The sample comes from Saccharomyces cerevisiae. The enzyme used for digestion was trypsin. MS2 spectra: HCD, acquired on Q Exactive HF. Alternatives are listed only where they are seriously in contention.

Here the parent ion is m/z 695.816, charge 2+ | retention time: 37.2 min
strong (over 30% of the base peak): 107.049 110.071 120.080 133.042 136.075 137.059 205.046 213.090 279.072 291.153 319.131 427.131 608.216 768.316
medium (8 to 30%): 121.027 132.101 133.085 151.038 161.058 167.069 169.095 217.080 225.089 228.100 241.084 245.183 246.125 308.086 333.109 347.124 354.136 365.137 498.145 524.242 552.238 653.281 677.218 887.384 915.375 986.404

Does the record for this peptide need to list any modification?
Yes (carbamidomethylation on C10).

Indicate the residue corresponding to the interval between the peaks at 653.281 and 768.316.
Gap of 115.035 observed, consistent with residue mass 115.027 for aspartate (D).

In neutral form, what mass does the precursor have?
The neutral mass is 1389.617 Da, from (m/z − 1.00728) × 2.

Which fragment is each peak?
132.101	y(1) +L
245.183	y(2) +L
552.238	b(5)
653.281	b(6) +T
768.316	b(7) +D
915.375	b(8) +F
986.404	b(9) +A
217.080	a(2)
524.242	a(5)
887.384	a(8)
354.136	internal-HTD
110.071	Imm-H
120.080	Imm-F
133.042	Imm-C(cam)

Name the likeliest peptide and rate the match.
DEGLHTDFAC[Carbamidomethyl]LL (0.99)

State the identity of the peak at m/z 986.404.
The peak at m/z 986.404 is the ion b(9), which here means the first 9 residues (DEGLHTDFA), charge 1+.